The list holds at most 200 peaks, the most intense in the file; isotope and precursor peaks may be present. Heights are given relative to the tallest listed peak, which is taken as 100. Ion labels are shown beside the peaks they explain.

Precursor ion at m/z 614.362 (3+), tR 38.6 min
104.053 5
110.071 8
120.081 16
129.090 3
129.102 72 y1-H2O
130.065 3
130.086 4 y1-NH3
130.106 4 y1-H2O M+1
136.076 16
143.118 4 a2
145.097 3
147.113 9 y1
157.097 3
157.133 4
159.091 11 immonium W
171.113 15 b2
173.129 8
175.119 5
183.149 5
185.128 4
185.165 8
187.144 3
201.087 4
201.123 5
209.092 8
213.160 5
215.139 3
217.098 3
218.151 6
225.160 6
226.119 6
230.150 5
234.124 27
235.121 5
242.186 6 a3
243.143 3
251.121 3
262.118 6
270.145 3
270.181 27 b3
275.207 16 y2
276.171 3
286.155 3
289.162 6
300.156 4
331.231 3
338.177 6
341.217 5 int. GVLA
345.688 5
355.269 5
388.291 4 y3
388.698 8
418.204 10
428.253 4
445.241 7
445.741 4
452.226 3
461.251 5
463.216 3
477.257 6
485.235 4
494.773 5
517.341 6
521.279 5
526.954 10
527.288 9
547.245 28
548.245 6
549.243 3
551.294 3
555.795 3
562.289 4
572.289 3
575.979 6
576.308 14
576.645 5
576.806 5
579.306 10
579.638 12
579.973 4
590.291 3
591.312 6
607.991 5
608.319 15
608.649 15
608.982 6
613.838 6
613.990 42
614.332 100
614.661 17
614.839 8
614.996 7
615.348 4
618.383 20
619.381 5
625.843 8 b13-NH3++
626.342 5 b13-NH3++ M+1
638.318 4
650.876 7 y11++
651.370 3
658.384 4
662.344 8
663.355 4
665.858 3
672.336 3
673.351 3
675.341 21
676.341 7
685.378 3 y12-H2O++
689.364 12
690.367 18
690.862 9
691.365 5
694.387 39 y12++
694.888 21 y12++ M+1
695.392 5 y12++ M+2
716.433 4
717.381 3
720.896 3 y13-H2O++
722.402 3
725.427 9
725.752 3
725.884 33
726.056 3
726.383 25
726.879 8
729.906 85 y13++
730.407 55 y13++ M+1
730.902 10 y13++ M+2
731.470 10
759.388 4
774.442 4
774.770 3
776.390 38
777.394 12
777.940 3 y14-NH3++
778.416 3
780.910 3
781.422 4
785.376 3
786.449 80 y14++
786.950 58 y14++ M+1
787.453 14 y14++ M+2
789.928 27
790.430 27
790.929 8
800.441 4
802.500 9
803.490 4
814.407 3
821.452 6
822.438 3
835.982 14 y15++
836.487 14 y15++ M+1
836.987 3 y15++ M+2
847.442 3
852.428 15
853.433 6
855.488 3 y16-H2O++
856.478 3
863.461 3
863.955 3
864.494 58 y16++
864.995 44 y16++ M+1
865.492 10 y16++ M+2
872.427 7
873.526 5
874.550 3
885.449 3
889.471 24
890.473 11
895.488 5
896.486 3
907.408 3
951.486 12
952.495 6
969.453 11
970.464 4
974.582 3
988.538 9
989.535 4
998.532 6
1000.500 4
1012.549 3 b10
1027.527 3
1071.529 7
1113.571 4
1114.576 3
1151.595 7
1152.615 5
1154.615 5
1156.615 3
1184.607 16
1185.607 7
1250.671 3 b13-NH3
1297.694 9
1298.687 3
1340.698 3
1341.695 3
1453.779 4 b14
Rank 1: LGVLASADRELAAWIKK [very high, 99%]
Bond coverage: 10 of 16; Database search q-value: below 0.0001; Order taken from the database: A7-E10, L11-W14
Likely interfering peptide: NFKAEVYVLTKEEGGR, 3+, precursor 613.99. Ions: y1 175.119, b2 262.118, y3 289.162, y4 418.204, b4 461.251, y5 547.245, b5 590.291, y6 675.341, b6 689.364, y7 776.390, b7 852.428, y8 889.471, b8 951.486, y9 988.538

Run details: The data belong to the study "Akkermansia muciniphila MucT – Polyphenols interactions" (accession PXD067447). The sample is from Akkermansia muciniphila ATCC BAA-835. The sample: strain: MucT (ATCC BAA-835); material: cells; medium: basal medium; treatment: vehicle control; time: 12 h. Peptides were produced with trypsin as the protease. The measurements used Orbitrap Exploris 480 as the mass spectrometer and HCD for fragmentation.